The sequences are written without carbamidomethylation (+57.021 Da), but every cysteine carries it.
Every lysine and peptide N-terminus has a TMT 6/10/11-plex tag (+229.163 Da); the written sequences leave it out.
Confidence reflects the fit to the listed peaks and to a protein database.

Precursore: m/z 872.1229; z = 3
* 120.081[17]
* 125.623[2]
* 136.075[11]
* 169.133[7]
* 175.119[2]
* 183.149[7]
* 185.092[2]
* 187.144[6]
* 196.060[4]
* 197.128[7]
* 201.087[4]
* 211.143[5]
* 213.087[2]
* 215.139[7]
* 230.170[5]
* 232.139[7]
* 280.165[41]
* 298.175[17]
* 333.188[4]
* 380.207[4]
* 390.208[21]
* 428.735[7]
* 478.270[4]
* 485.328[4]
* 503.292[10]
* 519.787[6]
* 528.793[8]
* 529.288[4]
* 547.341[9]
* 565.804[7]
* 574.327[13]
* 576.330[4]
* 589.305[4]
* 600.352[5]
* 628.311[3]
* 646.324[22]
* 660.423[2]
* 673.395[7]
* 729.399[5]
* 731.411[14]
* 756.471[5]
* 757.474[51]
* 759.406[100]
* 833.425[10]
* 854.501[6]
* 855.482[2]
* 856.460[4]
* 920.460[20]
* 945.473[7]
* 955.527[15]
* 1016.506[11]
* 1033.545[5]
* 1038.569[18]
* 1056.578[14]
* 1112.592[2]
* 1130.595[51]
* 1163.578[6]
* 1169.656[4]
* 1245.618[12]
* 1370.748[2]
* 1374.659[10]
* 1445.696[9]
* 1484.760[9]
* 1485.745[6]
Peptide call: EETGLPVTIAEDPLSCVALGTGR (confidence 99%)
Formula: C109[13C]4H189N28[15N]O39S
Error: -2.1 ppm
Matched intensity: 74%
Bond coverage: 20 of 22
Protein match: Cell shape-determining protein MreB (mreB, A0A222EV78)
Protein positions: 311-333
Species: Qipengyuania flava
Fragment assignments:
* 120.081[17] (none)
* 125.623[2] (none)
* 136.075[11] (none)
* 169.133[7] (PV-CO internal)
* 175.119[2] (y_1)
* 183.149[7] (LP-CO internal)
* 185.092[2] (DP-CO internal)
* 187.144[6] (TI-CO internal)
* 196.060[4] (none)
* 197.128[7] (PV internal)
* 201.087[4] (AE internal)
* 211.143[5] (LP internal)
* 213.087[2] (DP internal)
* 215.139[7] (TI internal)
* 230.170[5] (intact tag)
* 232.139[7] (y_2)
* 280.165[41] (PVT-H2O internal)
* 298.175[17] (PVT internal)
* 333.188[4] (y_3)
* 380.207[4] (none)
* 390.208[21] (y_4)
* 428.735[7] (none)
* 478.270[4] (none)
* 485.328[4] (none)
* 503.292[10] (y_5)
* 519.787[6] (none)
* 528.793[8] (none)
* 529.288[4] (none)
* 547.341[9] (none)
* 565.804[7] (y_11++)
* 574.327[13] (y_6)
* 576.330[4] (none)
* 589.305[4] (b_3)
* 600.352[5] (none)
* 628.311[3] (b_4-H2O)
* 646.324[22] (b_4)
* 660.423[2] (none)
* 673.395[7] (y_7)
* 729.399[5] (none)
* 731.411[14] (a_5)
* 756.471[5] (none)
* 757.474[51] (none)
* 759.406[100] (b_5)
* 833.425[10] (y_8)
* 854.501[6] (none)
* 855.482[2] (none)
* 856.460[4] (b_6)
* 920.460[20] (y_9)
* 945.473[7] (none)
* 955.527[15] (b_7)
* 1016.506[11] (y_10-NH3)
* 1033.545[5] (y_10)
* 1038.569[18] (b_8-H2O)
* 1056.578[14] (b_8)
* 1112.592[2] (y_11-H2O)
* 1130.595[51] (y_11)
* 1163.578[6] (none)
* 1169.656[4] (b_9)
* 1245.618[12] (y_12)
* 1370.748[2] (none)
* 1374.659[10] (y_13)
* 1445.696[9] (y_14)
* 1484.760[9] (b_12)
* 1485.745[6] (none)

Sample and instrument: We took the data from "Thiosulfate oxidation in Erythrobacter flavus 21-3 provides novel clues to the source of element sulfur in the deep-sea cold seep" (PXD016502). The material is from Qipengyuania flava. Sample conditions: strain: 21-3; genome: CP032228; material: cells; genotype: wild type; medium: 2216E marine broth in artificial seawater. Proteolysis was carried out with trypsin. Fragmentation was carried out by HCD, with Q Exactive Plus as the instrument.